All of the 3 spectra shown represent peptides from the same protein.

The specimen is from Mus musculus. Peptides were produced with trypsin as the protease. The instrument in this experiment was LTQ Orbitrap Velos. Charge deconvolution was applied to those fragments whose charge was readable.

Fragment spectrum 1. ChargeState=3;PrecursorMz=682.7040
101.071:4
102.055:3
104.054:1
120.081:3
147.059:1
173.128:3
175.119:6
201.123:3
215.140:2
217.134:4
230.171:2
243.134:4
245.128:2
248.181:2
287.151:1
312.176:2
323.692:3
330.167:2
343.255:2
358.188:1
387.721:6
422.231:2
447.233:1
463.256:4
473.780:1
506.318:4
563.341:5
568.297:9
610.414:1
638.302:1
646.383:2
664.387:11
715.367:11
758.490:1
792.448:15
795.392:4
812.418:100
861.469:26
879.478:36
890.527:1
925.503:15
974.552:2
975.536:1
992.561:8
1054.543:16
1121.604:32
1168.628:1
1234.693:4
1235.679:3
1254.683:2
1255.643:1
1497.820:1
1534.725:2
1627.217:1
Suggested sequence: (tmt)-LYGTQSLELPFQGAHR (secure, 99%)
Peak identities:
Q immonium 101.071
E immonium 102.055
F immonium 120.081
int(SL-CO) 173.128
y1 175.119
int(SL) 201.123
int(LE-CO) 215.140
int(PF-CO) 217.134
cleaved tag 230.171
int(LE) 243.134
int(PF) 245.128
y2 312.176
int(SLE) 330.167
b1 343.255
y6²⁺ 358.188
y8²⁺ 463.256
b2 506.318
b3 563.341
y5 568.297
int(PFQGAH) 638.302
b4-H2O 646.383
b4 664.387
y6 715.367
b5 792.448
y7-NH3 795.392
y7 812.418
b6-H2O 861.469
b6 879.478
y8 925.503
b7-H2O 974.552
b7-NH3 975.536
b7 992.561
y9 1054.543
b8 1121.604
b9 1234.693

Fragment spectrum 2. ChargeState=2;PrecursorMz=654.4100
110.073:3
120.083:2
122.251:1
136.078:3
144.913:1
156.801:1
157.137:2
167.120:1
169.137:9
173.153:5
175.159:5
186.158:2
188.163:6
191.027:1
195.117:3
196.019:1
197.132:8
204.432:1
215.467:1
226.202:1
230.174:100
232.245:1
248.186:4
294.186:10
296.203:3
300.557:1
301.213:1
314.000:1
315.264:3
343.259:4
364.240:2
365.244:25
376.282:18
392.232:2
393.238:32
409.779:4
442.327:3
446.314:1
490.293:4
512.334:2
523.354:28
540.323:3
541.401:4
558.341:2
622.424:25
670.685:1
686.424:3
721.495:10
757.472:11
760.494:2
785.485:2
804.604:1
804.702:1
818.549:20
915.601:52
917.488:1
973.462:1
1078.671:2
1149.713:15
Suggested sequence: (tmt)-YPPVVFK(tmt) (secure, 99%)
Peak identities:
F immonium 120.083
Y immonium 136.078
int(PP-CO) 167.120
int(PV-CO) 169.137
int(PP) 195.117
int(PV) 197.132
cleaved tag 230.174
int(PPV) 294.186
int(PVV) 296.203
a1 365.244
y1 376.282
b1 393.238
y5²⁺ 409.779
b2 490.293
y2 523.354
int(PPVVF) 540.323
y3 622.424
b4 686.424
y4 721.495
b5 785.485
y5 818.549
y6 915.601

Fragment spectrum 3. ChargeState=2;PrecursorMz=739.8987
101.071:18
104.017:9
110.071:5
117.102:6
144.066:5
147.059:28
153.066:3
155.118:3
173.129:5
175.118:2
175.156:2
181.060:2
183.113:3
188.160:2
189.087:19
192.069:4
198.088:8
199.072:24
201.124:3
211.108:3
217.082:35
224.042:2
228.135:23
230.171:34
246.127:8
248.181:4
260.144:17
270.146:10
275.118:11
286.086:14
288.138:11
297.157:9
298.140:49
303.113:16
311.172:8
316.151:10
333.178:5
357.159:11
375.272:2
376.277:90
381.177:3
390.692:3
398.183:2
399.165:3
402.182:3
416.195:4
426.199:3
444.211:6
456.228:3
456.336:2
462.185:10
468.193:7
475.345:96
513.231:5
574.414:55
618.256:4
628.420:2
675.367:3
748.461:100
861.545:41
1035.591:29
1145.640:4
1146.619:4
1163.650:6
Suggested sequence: DTVQC(pam)LC(pam)VVK(tmt) (secure, 99%)
Peak identities:
Q immonium 101.071
int(TV-CO) 173.129
int(TV-H2O) 183.113
a2 189.087
b2-H2O 199.072
int(TV) 201.124
b2 217.082
int(VQ) 228.135
cleaved tag 230.171
int(C(pam)L-CO) 260.144
int(QC(pam)-CO) 275.118
int(C(pam)L) 288.138
b3-H2O 298.140
int(QC(pam)) 303.113
b3 316.151
y1 376.277
int(VQC(pam)) 402.182
int(QC(pam)L) 416.195
b4-H2O 426.199
b4 444.211
int(C(pam)LC(pam)) 462.185
y2 475.345
y3 574.414
b5 618.256
y4 748.461
y5 861.545
y6 1035.591
y7-NH3 1146.619
y7 1163.650

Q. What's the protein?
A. Myelin-associated glycoprotein (Mag, P20917).

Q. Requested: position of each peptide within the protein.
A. YPPVVFK (69-75), DTVQCLCVVK (426-435), LYGTQSLELPFQGAHR (493-508).

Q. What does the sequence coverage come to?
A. The protein has 627 residues and they cover 33 of them (5%).